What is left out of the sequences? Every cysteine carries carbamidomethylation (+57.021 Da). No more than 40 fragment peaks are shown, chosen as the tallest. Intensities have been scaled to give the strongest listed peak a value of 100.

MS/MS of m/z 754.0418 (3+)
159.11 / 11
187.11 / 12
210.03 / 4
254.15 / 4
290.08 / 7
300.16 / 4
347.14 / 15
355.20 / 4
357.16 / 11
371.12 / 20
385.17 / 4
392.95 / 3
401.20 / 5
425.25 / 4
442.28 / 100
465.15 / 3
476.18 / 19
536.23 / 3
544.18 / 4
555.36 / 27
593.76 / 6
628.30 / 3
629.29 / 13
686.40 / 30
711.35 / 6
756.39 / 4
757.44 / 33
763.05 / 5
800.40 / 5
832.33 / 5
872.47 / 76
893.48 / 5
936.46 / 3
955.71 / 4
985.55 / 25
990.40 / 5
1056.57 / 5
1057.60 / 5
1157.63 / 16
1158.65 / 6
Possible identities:
  SVCEPMQTGITAIDAMIPIGR (prob. 99%)
Mods: only the fixed ones
Elemental formula: C95H162N26O31S3
Precursor error: -1.1 ppm
Backbone bonds with an ion: 12 of 20
Protein match: ATP synthase subunit alpha (atpA, P27179)
Organism: Synechocystis sp.
Observed mass: 2259.104 Da
Ion assignments: 442.28: y4; 555.36: y5; 686.40: y6; 757.44: y7; 872.47: y8; 985.55: y9; 1157.63: y11; 187.11: b2; 347.14: b3; 476.18: b4; 832.33: b7; 990.40: b9; 425.25: y4-NH3; 159.11: a2; 290.08: int CE; 300.16: int AID; 357.16: int PMQ; 401.20: int TAID

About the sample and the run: The sample was sourced from Synechocystis sp. PCC 6803 substr. GT-S. Recorded for this sample: treatment: BS3 chemical cross-linking. Enzyme used for proteolysis: trypsin. The data come from Q Exactive HF.